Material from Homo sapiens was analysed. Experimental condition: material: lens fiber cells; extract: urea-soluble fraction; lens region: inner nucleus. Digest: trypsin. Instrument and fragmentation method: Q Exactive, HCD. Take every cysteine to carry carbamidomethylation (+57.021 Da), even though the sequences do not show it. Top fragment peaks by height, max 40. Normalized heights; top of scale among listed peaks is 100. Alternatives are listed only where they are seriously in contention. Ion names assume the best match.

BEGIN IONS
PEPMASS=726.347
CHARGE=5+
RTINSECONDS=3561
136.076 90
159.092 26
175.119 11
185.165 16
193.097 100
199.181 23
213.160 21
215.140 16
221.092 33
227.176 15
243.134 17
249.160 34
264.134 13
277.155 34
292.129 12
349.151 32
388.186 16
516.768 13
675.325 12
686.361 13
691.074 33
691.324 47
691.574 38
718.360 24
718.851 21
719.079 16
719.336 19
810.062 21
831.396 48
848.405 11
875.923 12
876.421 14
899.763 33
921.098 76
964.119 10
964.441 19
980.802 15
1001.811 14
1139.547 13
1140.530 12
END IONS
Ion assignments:
175.119 y1 +R
516.768 y8²⁺
718.360 y12²⁺
875.923 y14²⁺ +EW
831.396 y19³⁺
921.098 y22³⁺ +PGD
964.119 y23³⁺ +E
1001.811 y24³⁺ +L
221.092 b2 +GY
349.151 b3 +Q
686.361 y12-CH4SO²⁺
193.097 a2
199.181 internal LL-CO
215.140 internal LE-CO
227.176 internal LL
243.134 internal LE
249.160 internal YL-CO
264.134 internal YQ-CO
277.155 internal YL
292.129 internal YQ
136.076 Y immonium
159.092 W immonium
876.421 y14²⁺ M+1
Top candidate: GYQYLLEPGDFRHWN[Deamidated]EWGAFQPQ[Deamidated]M[Oxidation]QSLRR
How sure: very low, 30%
Alternative assignments: GYQYLLEPGDFRHWN[Deamidated]EWGAFQPQM[Oxidation]Q[Deamidated]SLRR (very low, 25%); GYQYLLEPGDFRHWNEWGAFQPQ[Deamidated]M[Oxidation]QSLRR isolated at M+1 (very low, 20%)